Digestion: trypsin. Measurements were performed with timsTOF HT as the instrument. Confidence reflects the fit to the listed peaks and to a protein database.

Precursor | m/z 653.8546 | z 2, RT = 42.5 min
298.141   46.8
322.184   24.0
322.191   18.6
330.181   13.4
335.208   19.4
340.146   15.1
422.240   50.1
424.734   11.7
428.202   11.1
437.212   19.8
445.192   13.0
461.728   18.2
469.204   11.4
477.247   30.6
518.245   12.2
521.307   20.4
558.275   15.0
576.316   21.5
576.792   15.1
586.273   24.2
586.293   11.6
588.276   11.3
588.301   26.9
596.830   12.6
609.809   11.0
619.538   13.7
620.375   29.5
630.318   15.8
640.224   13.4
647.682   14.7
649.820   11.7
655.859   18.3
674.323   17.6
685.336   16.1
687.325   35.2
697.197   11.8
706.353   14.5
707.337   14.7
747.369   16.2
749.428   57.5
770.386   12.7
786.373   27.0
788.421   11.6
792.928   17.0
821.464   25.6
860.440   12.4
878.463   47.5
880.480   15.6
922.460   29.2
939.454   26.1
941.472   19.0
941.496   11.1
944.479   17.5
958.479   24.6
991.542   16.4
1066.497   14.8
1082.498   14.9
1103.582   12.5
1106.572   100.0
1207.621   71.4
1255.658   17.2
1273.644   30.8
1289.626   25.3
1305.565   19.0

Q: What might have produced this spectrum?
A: VTDIEEVVFQK (confident, 99%)

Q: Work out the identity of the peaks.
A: {"y3": 422.240, "y4": 521.307, "y5": 620.375, "y6": 749.428, "y7": 878.463, "y8": 991.542, "y9": 1106.572, "y10": 1207.621, "b5": 558.275, "b6": 687.325, "y7-18": 860.440, "b3-18": 298.141}

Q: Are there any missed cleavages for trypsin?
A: No missed cleavages.

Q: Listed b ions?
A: b5 and b6.

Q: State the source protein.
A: TonB-dependent receptor (D1631_11300, A0A3M7TKK6), residues 29 to 39 (not unique: other genes encoding it, 1).